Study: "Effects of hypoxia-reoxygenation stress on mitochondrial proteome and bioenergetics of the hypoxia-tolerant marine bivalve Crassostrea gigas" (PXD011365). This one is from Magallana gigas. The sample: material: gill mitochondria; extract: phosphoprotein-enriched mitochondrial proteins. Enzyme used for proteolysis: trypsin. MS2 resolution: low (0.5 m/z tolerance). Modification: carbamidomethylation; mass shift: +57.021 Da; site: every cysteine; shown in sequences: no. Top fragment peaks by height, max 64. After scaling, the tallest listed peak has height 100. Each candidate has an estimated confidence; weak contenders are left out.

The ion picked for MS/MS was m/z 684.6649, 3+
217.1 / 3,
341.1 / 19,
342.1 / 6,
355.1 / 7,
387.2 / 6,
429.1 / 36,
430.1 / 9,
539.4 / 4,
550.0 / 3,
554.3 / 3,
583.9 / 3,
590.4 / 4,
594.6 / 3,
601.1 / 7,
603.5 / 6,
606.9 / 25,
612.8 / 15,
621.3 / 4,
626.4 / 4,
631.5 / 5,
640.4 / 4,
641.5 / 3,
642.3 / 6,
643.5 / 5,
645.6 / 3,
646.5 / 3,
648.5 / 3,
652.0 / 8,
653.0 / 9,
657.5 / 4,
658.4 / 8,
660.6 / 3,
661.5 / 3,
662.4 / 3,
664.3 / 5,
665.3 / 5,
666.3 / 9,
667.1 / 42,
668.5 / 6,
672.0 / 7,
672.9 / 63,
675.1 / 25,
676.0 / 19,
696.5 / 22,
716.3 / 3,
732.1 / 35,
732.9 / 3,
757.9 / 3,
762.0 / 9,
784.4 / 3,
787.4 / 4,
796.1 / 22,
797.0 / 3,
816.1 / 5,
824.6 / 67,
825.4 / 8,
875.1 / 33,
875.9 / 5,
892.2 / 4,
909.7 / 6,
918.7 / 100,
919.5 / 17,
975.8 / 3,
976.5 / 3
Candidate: TDSTGQASVQTSDKVQSNAK (very strong, 99%)
Mods: none | Bonds covered: 10 of 19 | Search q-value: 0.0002 | Neutral mass: 2050.973 Da | Order not shown by the fragments: T1-D2, Q10-T11, S12-K14, V15-K20
Annotation:
- b2, 217.1
- b4-H2O, 387.2
- b6, 590.4
- y11^2, 603.5
- y18^3, 612.8
- y6, 646.5
- y12^2, 653.0
- y13^2, 696.5
- y14^2, 732.1
- y15^2, 796.1
- y16^2, 824.6
- y17^2, 875.1
- y18^2, 918.7
- y9, 976.5